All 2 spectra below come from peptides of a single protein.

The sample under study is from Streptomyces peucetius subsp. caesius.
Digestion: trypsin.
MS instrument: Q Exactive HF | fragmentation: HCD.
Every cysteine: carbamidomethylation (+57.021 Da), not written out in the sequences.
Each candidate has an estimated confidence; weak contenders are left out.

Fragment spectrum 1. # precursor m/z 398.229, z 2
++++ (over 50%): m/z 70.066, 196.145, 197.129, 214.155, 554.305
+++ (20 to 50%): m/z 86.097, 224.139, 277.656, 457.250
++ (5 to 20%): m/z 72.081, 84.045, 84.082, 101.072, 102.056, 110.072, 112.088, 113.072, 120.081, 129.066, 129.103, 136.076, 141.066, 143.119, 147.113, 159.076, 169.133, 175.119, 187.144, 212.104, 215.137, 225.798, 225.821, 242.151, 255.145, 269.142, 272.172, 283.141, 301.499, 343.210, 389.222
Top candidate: QLPNAPR
Assignment confidence: 99%
Fragment ions: y1 (175.119) | y2 (272.172) | y3 (343.210) | y4 (457.250) | y5 (554.305) | y5(2+) (277.656) | b2 (242.151) | y2-17 (255.145) | y5-17(2+) (269.142) | b2-18 (224.139) | a1 (101.072) | a2 (214.155) | precursor-18(2+) (389.222) | internal-PN (212.104) | internal-PNA (283.141) | Imm-P (70.066) | Imm-Q-17 (84.045) | Imm-L/I (86.097) | Imm-R-17 (112.088)

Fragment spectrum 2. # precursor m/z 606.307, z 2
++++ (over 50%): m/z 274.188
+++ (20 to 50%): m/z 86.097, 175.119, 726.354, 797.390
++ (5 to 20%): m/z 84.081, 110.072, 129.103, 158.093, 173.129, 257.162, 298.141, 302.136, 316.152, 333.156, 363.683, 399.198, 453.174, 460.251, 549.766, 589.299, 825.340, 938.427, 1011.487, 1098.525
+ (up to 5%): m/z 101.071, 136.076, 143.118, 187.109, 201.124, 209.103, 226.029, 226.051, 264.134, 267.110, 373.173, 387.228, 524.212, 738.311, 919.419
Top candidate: ISDVAHEADVR
Assignment confidence: 99%
Fragment ions: y1 (175.119) | y2 (274.188) | y4 (460.251) | y5 (589.299) | y6 (726.354) | y6(2+) (363.683) | y7 (797.390) | y7(2+) (399.198) | y9 (1011.487) | y10 (1098.525) | y10(2+) (549.766) | b2 (201.124) | b3 (316.152) | b9 (938.427) | y1-17 (158.093) | y2-17 (257.162) | b3-18 (298.141) | a2 (173.129) | internal-AH (209.103) | internal-HE (267.110) | internal-SDV (302.136) | internal-SDVA (373.173) | internal-HEAD (453.174) | Imm-L/I (86.097) | Imm-H (110.072)

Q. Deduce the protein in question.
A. ABC transporter ATP-binding protein (OGH68_25160, A0ABY6IEV8).

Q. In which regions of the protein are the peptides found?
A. QLPNAPR (67-73), ISDVAHEADVR (267-277).

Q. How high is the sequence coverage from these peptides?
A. 18 of 378 amino acid residues (5%).